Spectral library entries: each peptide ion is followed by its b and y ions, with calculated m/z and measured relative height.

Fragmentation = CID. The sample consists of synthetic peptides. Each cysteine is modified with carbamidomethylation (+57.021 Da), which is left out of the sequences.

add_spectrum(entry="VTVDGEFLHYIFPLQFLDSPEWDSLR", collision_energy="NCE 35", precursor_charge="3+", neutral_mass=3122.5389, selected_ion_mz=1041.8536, mass_to_charge=[300.192, 375.235, 403.196, 415.219, 472.240, 490.262, 495.238, 581.282, 601.283, 609.293, 676.341, 711.359, 746.857, 748.351, 759.885, 803.399, 805.384, 816.427, 851.925, 861.435, 880.456, 902.437, 925.460, 953.991, 989.469, 998.494, 1010.533, 1063.533, 1104.496, 1111.562, 1160.088, 1161.557, 1188.605, 1217.580, 1224.610, 1262.139, 1274.642, 1317.649, 1326.660, 1355.171, 1364.648, 1375.163, 1412.684, 1418.679, 1421.710, 1462.219, 1492.707, 1512.743, 1518.763, 1605.791, 1631.847, 1702.844, 1759.905, 1849.912, 1962.996], ab=[1, 4, 2, 4, 5, 9, 3, 7, 7, 8, 10, 10, 16, 12, 8, 4, 12, 16, 49, 19, 46, 93, 100, 42, 84, 42, 66, 2, 75, 53, 2, 10, 5, 33, 7, 5, 74, 17, 3, 5, 30, 14, 7, 6, 91, 4, 9, 4, 1, 6, 10, 5, 3, 2, 1], annotation=["b3+", "y3+", "y6++", "b4+", "b5+", "y4+", "y8++", "b10++", "b6+", "y10++", "y5+", "b12++", "y12++", "b7+", "b13++", "y13++", "y6+", "b14++", "y14++", "b8+", "b15++", "y7+", "y15++", "b16++", "y8+", "b9+", "b17++", "y17++", "y9+", "b19++", "b20++", "b10+", "y19++", "y10+", "b21++", "y20++", "b11+", "b22++", "y21++", "y22++", "y11+", "b23++", "y23++", "b24++", "b12+", "y24++", "y12+", "y25++", "b13+", "y13+", "b14+", "y14+", "b15+", "y15+", "y16+"])

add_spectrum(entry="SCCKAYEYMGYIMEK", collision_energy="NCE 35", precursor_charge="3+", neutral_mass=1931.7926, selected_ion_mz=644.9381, mass_to_charge=[204.102, 248.070, 276.155, 304.120, 342.175, 385.652, 407.196, 408.101, 436.206, 450.173, 517.738, 520.280, 531.705, 536.196, 582.259, 597.225, 607.233, 625.736, 663.791, 683.343, 699.309, 707.267, 740.365, 763.809, 770.296, 829.330, 871.405, 893.851, 899.339, 923.388, 1034.469, 1062.402, 1163.511, 1193.442, 1250.464, 1326.574], ab=[1, 4, 4, 8, 2, 3, 10, 5, 17, 11, 34, 12, 59, 9, 4, 47, 7, 29, 2, 17, 3, 9, 100, 11, 7, 7, 32, 5, 18, 1, 12, 16, 1, 1, 1, 1], annotation=["y3++", "b2+", "y2+", "b5++", "y5++", "b6++", "y3+", "b3+", "y7++", "b7++", "y8++", "y4+", "b8++", "b4+", "y9++", "b9++", "b5+", "b10++", "y10++", "y5+", "y11++", "b11++", "y6+", "b12++", "b6+", "b13++", "y7+", "b14++", "b7+", "y14++", "y8+", "b8+", "y9+", "b9+", "b10+", "y10+"])

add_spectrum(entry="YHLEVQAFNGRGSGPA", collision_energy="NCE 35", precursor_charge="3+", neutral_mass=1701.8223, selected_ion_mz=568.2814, mass_to_charge=[187.108, 244.129, 272.646, 301.130, 301.156, 321.666, 331.161, 358.178, 385.695, 388.183, 414.214, 421.214, 431.712, 467.230, 494.748, 531.260, 543.256, 544.284, 551.769, 580.280, 601.305, 642.325, 645.315, 658.331, 686.841, 701.857, 715.348, 730.357, 758.868, 770.383, 770.387, 841.420, 862.417, 933.454, 988.489, 1102.532, 1159.553], ab=[9, 15, 1, 6, 6, 1, 2, 15, 18, 6, 4, 48, 35, 25, 60, 11, 17, 13, 48, 5, 49, 16, 4, 28, 7, 3, 79, 45, 100, 19, 19, 48, 19, 11, 9, 1, 1], annotation=["y2+", "y3+", "y6++", "b2+", "y7++", "b5++", "y4+", "y8++", "b6++", "y5+", "b3+", "b7++", "y9++", "y10++", "b8++", "y11++", "b4+", "y6+", "b9++", "b10++", "y7+", "b5+", "y13++", "b11++", "b12++", "y14++", "y8+", "b13++", "b14++", "b6+", "y15++", "b7+", "y9+", "y10+", "b8+", "b9+", "b10+"])

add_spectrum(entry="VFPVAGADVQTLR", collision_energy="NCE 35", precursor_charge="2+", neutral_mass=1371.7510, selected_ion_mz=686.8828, mass_to_charge=[247.144, 288.203, 344.197, 389.251, 430.235, 443.265, 465.754, 514.302, 515.288, 517.309, 563.814, 571.324, 616.378, 637.349, 642.361, 731.405, 757.388, 802.442, 856.456, 859.463, 930.500, 984.515, 1029.569, 1085.563, 1126.621, 1198.647, 1273.690], ab=[1, 1, 1, 2, 1, 1, 1, 6, 1, 2, 100, 2, 2, 2, 2, 4, 1, 3, 1, 13, 9, 1, 1, 1, 5, 1, 1], annotation=["b2+", "y2+", "b3+", "y3+", "y8++", "b4+", "y9++", "b5+", "y10++", "y4+", "y11++", "b6+", "y5+", "y12++", "b7+", "y6+", "b8+", "y7+", "b9+", "y8+", "y9+", "b10+", "y10+", "b11+", "y11+", "b12+", "y12+"])

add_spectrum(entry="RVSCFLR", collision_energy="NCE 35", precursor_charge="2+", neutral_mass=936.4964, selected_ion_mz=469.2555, mass_to_charge=[175.119, 256.177, 288.203, 298.155, 325.658, 343.209, 382.200, 391.205, 435.271, 503.239, 595.302, 650.308, 682.334, 763.392, 781.403], ab=[53, 4, 6, 2, 2, 3, 5, 3, 7, 22, 7, 51, 35, 100, 58], annotation=["y1+", "b2+", "y2+", "y4++", "b5++", "b3+", "b6++", "y6++", "y3+", "b4+", "y4+", "b5+", "y5+", "b6+", "y6+"])

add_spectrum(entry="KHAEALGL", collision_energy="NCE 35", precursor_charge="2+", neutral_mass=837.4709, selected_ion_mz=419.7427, mass_to_charge=[132.102, 189.123, 233.624, 266.161, 269.143, 302.207, 325.685, 337.198, 354.195, 355.695, 373.245, 466.241, 502.287, 537.278, 573.324, 650.362, 707.383, 710.383], ab=[10, 56, 1, 12, 1, 16, 14, 21, 24, 1, 10, 13, 14, 16, 12, 100, 34, 2], annotation=["y1+", "y2+", "b4++", "b2+", "b5++", "y3+", "b6++", "b3+", "b7++", "y7++", "y4+", "b4+", "y5+", "b5+", "y6+", "b6+", "b7+", "y7+"])

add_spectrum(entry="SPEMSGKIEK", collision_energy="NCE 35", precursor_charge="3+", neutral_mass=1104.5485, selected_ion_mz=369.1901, mass_to_charge=[147.113, 185.092, 195.123, 259.171, 276.155, 287.682, 314.135, 331.198, 359.165, 389.239, 396.718, 415.707, 445.175, 461.239, 480.229, 509.766, 517.334, 532.207, 574.356, 589.229, 661.388, 717.324, 792.428, 830.408, 921.471], ab=[4, 13, 2, 2, 1, 4, 4, 7, 2, 4, 18, 1, 3, 46, 7, 100, 3, 1, 2, 1, 4, 1, 2, 1, 1], annotation=["y1+", "b2+", "y3++", "y4++", "y2+", "y5++", "b3+", "y6++", "b7++", "y3+", "y7++", "b8++", "b4+", "y8++", "b9++", "y9++", "y4+", "b5+", "y5+", "b6+", "y6+", "b7+", "y7+", "b8+", "y8+"])